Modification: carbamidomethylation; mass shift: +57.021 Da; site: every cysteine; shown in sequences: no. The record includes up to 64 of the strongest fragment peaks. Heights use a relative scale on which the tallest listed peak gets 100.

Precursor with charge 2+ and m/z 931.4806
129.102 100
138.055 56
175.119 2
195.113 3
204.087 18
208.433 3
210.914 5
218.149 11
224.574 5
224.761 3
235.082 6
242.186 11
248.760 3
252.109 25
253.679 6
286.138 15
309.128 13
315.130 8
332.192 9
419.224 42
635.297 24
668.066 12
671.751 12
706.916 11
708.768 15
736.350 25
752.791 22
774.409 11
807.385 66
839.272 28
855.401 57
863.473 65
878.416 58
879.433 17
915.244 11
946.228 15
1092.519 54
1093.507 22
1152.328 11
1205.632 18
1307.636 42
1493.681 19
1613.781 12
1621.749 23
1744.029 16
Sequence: IKEGQTIDVAATSESNAK - high, 98%
Mods: none
Theoretical neutral mass: 1860.9429 Da
Precursor error: +2.0 ppm
Cleavages seen: 9 of 17
What each peak is:
* 129.102 = y1-18
* 218.149 = y2
* 242.186 = b2
* 286.138 = int(DVA)
* 315.130 = int(EGQ)
* 332.192 = y3
* 419.224 = y4
* 635.297 = y6
* 736.350 = y7
* 807.385 = y8
* 878.416 = y9
* 1092.519 = y11

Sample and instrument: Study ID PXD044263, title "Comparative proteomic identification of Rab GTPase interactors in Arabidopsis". The sample is from Arabidopsis thaliana. The sample: strain: Col-0; material: roots; treatment: naphthyl acetic acid; dose: 5 µM; time: 3 days after treatment (17 days growth); medium: 0.3x Murashige and Skoog, 1% sucrose, liquid; extract: anti-GFP co-immunoprecipitation of crosslinked microsomes. Proteolytic enzyme: trypsin. The mass spectrometer used for acquisition was Q Exactive.